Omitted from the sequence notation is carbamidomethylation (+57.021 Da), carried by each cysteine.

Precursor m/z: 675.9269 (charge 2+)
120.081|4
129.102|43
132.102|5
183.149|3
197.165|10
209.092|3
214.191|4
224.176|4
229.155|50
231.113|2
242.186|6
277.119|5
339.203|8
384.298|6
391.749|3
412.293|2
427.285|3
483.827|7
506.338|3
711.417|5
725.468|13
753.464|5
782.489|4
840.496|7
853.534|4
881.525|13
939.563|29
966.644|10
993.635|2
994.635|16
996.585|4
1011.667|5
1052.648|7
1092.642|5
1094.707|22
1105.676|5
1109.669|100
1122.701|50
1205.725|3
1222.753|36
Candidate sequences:
1. KIGIVDRVIQPL (prob. 99%)
Elemental formula: C62H111N17O16; Calculated mass: 1349.8395 Da; Error: -0.2 ppm; Bond coverage: 10 of 11; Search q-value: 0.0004; Neutral mass: 1349.839 Da; Cleavage: one end was not made by the enzyme
Peak assignments:
  132.102 y1
  214.191 a2
  224.176 b2-H2O
  229.155 y2
  242.186 b2
  339.203 y3-H2O
  384.298 a4
  391.749 b7++
  412.293 b4
  725.468 y6
  782.489 b7
  840.496 y7
  939.563 y8
  966.644 a9
  994.635 b9
  1052.648 y9
  1092.642 y10-NH3
  1094.707 a10
  1105.676 b10-NH3
  1109.669 y10
  1122.701 b10
  1205.725 y11-NH3
  1222.753 y11

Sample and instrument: Sample: Caenorhabditis elegans. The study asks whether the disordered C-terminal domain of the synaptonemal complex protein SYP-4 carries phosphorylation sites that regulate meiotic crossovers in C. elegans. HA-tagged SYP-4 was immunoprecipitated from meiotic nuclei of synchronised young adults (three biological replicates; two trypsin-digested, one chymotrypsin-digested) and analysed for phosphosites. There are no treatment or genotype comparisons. Sample conditions: strain: syp-4::ha(ie29); gfp::cosa-1(meIs8); genotype: HA-tagged SYP-4, GFP-tagged COSA-1; material: meiotic nuclei from germline; time: young adult (48 hours after L1); medium: peptone-enriched nematode growth medium with E. coli OP50; treatment: bait: anti-HA antibody (SYP-4::HA); extract: anti-HA immunoprecipitation, in-gel digestion. Enzyme used for proteolysis: chymotrypsin.